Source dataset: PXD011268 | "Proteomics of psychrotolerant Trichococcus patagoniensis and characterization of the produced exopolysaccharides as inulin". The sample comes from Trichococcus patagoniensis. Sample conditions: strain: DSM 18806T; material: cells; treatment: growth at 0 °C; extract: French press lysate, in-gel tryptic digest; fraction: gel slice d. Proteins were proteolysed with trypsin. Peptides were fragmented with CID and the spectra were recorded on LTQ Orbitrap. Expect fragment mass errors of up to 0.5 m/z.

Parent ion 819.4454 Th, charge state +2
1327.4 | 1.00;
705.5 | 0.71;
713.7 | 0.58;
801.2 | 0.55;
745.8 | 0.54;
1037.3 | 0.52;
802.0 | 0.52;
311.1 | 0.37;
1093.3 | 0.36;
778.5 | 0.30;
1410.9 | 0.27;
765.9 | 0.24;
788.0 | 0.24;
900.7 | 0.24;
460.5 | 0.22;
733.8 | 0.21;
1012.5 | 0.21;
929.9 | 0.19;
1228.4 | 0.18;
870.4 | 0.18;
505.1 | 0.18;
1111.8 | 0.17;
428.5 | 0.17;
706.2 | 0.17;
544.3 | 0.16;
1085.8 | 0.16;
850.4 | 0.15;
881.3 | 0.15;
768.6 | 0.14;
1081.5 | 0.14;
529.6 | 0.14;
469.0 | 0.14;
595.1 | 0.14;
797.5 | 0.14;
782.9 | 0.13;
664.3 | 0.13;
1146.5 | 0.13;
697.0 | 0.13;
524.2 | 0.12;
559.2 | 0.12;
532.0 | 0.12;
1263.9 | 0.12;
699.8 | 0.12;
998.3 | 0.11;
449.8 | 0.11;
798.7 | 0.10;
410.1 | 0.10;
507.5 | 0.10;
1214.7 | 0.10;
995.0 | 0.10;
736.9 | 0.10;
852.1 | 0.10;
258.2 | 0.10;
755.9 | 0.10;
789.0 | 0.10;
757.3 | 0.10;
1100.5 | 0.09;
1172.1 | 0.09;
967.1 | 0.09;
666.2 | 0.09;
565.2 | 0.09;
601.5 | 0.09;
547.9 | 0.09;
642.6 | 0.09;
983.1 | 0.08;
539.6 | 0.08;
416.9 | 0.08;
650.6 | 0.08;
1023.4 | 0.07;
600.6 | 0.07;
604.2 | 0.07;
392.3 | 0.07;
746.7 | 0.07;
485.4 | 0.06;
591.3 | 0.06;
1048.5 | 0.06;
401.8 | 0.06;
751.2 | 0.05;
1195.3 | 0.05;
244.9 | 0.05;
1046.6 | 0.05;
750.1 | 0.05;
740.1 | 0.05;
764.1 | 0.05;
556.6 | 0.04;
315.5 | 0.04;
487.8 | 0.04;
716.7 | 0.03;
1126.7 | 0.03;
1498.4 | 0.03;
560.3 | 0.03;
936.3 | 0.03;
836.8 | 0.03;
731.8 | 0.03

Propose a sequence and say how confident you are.
1. NLPYIGVLKTEVYE (prob. 0.99)

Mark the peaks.
311.1 y2 | 410.1 y3 | 705.5 y12++ | 745.8 b13++ | 750.1 y6-H2O | 751.2 y6-NH3 | 757.3 b7 | 870.4 b8 | 881.3 y7 | 998.3 b9 | 1037.3 y9 | 1081.5 b10-H2O | 1228.4 b11 | 1327.4 b12

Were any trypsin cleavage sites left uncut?
The sequence shows 1: after K9.

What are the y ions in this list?
y2, y3, y7, y9 and y12.

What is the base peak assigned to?
The signal at m/z 1327.4 corresponds to b12, namely the first 12 residues (NLPYIGVLKTEV), charge 1+.